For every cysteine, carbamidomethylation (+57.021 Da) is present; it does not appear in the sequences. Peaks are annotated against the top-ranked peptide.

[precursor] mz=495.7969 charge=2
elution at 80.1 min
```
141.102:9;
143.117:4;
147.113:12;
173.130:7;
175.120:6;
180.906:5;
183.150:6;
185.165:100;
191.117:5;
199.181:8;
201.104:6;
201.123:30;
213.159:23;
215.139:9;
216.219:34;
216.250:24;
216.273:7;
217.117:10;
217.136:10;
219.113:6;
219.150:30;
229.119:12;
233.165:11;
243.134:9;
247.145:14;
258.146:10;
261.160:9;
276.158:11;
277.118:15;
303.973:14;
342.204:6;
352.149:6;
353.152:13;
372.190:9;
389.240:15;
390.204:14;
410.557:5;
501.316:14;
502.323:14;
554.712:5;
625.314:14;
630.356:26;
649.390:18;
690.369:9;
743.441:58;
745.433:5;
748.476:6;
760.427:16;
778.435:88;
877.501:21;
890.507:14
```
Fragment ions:
* 147.113 = y1
* 185.165 = a2
* 201.123 = int(VE-CO)
* 213.159 = b2
* 215.139 = int(LE-CO)
* 229.119 = int(VE)
* 233.165 = int(FL-CO)
* 243.134 = int(LE)
* 258.146 = y2-H2O
* 261.160 = int(FL)
* 276.158 = y2
* 277.118 = int(EF)
* 342.204 = b3
* 372.190 = int(EFL-H2O)
* 389.240 = y3
* 390.204 = int(EFL)
* 502.323 = y4
* 649.390 = y5
* 760.427 = y6-H2O
* 778.435 = y6
* 877.501 = y7
Peptide: LVEFLLEK
Estimated confidence: 99%
Elemental formula: C48H79N9O13
Monoisotopic mass: 989.5797 Da
Stretches of unproven order: none
Likely also present: VFLENVIR, charge 2, m/z 495.29; its peaks: y1 175.120, b2 247.145, y4 501.316, y5 630.356, y6 743.441, y7 890.507

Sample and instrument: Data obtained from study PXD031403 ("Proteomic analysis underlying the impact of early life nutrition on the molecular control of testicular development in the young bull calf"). Material from Bos taurus was analysed. Protease used: trypsin. Instrument = Q Exactive; fragmentation = HCD.